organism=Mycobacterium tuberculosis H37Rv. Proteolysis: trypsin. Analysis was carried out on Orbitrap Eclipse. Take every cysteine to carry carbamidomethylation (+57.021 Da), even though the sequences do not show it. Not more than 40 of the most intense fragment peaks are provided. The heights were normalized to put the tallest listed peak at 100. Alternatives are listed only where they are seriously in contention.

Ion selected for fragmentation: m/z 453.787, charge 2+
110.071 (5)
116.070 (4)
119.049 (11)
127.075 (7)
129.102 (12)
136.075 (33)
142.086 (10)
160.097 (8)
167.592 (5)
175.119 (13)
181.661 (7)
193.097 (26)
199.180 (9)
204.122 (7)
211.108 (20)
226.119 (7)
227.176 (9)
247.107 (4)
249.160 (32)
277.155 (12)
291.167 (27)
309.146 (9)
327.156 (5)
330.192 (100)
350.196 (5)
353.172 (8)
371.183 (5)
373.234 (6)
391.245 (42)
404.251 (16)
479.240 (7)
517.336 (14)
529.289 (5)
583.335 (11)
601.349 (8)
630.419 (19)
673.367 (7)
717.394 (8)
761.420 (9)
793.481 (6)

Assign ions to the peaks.
129.102 = y1-H2O, 136.075 = Imm-Y, 249.160 = a2, 277.155 = b2, 291.167 = y3, 404.251 = y4, 517.336 = y5, 630.419 = y6, 793.481 = y7

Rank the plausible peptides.
LYIIISGK [0.99]